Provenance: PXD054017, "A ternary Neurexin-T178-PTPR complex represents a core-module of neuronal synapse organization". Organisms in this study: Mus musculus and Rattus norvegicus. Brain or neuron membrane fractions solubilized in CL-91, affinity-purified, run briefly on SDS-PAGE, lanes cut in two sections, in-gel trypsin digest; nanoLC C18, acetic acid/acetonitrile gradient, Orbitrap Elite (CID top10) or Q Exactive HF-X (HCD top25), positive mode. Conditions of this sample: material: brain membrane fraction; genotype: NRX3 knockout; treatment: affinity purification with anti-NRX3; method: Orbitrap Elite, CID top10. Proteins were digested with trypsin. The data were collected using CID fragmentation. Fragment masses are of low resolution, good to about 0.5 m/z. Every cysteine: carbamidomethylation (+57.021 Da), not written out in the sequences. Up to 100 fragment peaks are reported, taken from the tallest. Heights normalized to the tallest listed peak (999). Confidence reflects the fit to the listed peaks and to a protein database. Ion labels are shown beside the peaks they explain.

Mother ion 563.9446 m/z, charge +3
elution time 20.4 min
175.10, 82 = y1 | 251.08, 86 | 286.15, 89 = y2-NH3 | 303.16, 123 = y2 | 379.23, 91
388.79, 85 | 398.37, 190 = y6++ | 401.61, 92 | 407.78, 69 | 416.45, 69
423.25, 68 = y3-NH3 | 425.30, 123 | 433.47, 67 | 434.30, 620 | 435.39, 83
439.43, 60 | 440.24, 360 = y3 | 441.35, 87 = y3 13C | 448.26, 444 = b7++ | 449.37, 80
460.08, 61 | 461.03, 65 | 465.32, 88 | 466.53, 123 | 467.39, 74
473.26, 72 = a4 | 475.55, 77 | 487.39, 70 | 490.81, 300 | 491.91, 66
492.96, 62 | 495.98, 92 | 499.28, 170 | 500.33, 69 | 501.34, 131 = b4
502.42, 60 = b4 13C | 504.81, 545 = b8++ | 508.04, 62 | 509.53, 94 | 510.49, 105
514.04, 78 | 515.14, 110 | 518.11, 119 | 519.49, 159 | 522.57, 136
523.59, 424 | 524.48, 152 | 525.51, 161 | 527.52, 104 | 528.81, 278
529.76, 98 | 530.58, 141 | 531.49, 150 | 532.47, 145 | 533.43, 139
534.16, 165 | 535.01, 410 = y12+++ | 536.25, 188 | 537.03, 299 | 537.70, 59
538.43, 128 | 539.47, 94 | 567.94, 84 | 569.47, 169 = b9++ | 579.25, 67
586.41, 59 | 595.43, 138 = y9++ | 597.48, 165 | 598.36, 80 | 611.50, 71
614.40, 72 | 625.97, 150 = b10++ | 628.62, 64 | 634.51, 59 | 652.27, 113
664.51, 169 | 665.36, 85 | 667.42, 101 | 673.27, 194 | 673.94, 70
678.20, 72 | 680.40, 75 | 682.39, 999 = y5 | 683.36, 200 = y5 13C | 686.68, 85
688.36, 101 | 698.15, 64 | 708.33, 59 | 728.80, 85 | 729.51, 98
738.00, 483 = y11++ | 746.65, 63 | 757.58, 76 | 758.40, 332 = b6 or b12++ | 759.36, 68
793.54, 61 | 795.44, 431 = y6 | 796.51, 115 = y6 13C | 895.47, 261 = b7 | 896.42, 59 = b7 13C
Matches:
- SQERPCHLELHQR (very strong)
Modified residues: only the fixed ones
Chemical formula: C69H112N26O22S
Precursor mass error: -2.7 ppm
Explained intensity: 41%
Cleavages seen: 9 of 12